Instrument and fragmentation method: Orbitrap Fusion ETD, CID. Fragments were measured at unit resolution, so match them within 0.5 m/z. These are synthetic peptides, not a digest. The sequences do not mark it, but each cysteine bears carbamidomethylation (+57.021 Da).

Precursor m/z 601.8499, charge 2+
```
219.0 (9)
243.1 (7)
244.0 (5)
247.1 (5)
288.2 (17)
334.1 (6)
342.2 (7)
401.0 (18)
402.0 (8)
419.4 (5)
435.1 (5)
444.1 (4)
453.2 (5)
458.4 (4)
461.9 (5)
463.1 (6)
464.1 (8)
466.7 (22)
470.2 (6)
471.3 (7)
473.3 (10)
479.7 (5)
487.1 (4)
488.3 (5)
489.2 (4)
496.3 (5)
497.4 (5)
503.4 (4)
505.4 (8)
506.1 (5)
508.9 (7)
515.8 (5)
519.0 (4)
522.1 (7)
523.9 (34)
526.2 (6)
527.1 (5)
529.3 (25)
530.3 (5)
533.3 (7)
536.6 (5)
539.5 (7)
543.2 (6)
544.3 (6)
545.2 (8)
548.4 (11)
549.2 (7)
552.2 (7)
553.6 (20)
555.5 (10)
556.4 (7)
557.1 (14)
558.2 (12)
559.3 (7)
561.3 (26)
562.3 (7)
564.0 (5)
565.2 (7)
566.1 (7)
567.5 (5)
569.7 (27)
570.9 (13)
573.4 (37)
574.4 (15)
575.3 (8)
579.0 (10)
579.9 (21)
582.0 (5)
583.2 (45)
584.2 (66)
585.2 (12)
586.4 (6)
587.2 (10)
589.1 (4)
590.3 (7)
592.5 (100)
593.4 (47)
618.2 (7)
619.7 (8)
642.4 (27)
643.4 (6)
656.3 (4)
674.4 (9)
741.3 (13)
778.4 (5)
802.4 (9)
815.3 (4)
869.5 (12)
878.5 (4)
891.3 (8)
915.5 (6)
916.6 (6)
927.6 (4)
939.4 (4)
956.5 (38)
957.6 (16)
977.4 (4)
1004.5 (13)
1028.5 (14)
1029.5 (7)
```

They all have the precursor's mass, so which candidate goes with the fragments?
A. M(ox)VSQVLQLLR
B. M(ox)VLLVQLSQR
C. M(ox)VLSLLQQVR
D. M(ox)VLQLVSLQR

A

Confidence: 0.99
Annotation: {"a2": 219.0, "b2": 247.1, "y2": 288.2, "b3": 334.1, "b4-H2O": 444.1, "y4": 529.3, "y4 M+1": 530.3, "b5-H2O": 543.2, "b5": 561.3, "b5 M+1": 562.3, "parent-H2O 2+": 592.5, "y5": 642.4, "y5 M+1": 643.4, "b6-H2O": 656.3, "b6": 674.4, "y6": 741.3, "b7": 802.4, "y7": 869.5, "b8": 915.5, "y8": 956.5, "y8 M+1": 957.6, "b9": 1028.5, "b9 M+1": 1029.5}